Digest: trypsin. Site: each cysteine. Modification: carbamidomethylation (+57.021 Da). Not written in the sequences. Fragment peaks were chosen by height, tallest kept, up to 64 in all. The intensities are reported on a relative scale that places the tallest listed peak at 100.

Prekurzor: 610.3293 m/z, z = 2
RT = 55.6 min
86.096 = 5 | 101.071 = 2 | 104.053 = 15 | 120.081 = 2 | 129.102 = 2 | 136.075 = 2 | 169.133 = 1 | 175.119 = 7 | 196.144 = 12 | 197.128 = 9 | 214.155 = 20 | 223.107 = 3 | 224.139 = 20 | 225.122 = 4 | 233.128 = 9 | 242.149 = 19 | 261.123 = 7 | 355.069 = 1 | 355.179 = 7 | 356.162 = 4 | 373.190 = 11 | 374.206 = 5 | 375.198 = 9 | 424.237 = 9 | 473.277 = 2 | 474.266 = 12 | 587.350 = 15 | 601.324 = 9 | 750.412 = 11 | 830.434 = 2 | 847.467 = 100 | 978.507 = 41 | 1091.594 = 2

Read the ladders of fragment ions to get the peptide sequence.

The precursor sits at m/z 610.3293 with charge 2+, so the neutral mass is 1218.644 Da.

y fragments, read from the C-terminus, starting with one water and one proton (19.018):
y1 175.119: +156.101 = R
y3 375.198: +200.079 = a gap that could be A + E
y4 474.266: +99.068 = V
y5 587.350: +113.084 = L/I
y6 750.412: +163.062 = Y
y7 847.467: +97.055 = P
y8 978.507: +131.040 = M
y9 1091.594: +113.087 = L/I
Step from the final y ion to the whole peptide (MH+): 128.06 = Q

b series, N-terminal end first, starting from the mass of a proton (1.007):
b2 242.149: +241.142 = a gap that could be L/I + Q
b3 373.190: +131.041 = M

So far the sequence reads QLMPYLV(200.079 Da)R, with masses in place of the unread parts. Each L may be isoleucine.

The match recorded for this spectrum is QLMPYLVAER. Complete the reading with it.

AE accounts for the 200.079 gap (calc. 200.080).
The peptide's calculated mass is 1218.643 Da.

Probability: 99%
Annotation: 86.096 immonium L/I, 101.071 a1, 104.053 immonium M, 136.075 immonium Y, 175.119 y1, 214.155 a2, 224.139 b2-H2O, 225.122 b2-NH3, 233.128 PY-CO internal, 242.149 b2, 261.123 PY internal, 355.179 b3-H2O, 356.162 b3-NH3, 373.190 b3, 374.206 PYL internal, 375.198 y3, 424.237 y7++, 473.277 PYLV internal, 474.266 y4, 587.350 y5, 601.324 parent-H2O++, 750.412 y6, 830.434 y7-NH3, 847.467 y7, 978.507 y8, 1091.594 y9